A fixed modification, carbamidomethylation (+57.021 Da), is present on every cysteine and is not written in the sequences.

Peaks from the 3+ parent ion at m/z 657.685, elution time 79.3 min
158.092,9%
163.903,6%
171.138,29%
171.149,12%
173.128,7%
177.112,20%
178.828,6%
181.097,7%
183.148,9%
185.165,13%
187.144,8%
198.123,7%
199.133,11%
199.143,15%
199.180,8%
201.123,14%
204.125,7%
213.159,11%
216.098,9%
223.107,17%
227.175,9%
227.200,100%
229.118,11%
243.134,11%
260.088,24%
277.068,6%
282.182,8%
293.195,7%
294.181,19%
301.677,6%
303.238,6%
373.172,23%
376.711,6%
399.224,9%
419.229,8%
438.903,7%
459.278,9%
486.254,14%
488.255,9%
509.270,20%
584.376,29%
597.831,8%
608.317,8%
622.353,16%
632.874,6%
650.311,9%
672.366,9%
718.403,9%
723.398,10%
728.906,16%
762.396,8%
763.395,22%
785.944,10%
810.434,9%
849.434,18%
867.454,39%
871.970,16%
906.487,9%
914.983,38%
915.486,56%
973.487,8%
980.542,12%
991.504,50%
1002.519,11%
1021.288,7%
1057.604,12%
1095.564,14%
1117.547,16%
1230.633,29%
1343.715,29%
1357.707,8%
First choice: AASGDLIIIDLGSTLTNFK with a sodium ion in place of a proton (+21.982 Da); the site is not settled - 90%
Measured neutral mass: 1970.033 Da
Fragment assignments:
915.49 y17²⁺ 13C
991.50 b10
867.45 y8
914.98 y17²⁺
1343.72 y12
1230.63 y11
260.09 int(SGD)
373.17 int(SGDL)
509.27 y4
294.18 y2
622.35 y5
728.91 y13²⁺
1117.55 y10
980.54 y9
723.40 y6
672.37 y12²⁺
399.22 int(GDLI)
810.43 y7
216.10 int(ASG)
973.49 b10-H2O

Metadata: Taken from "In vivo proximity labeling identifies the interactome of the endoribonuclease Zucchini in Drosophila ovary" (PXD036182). Material from Drosophila melanogaster was analysed. Sample details: material: ovary; extract: streptavidin-enriched biotinylated peptides. Peptides were generated by digestion with trypsin. Precursors were fragmented using HCD; instrument: Orbitrap Eclipse.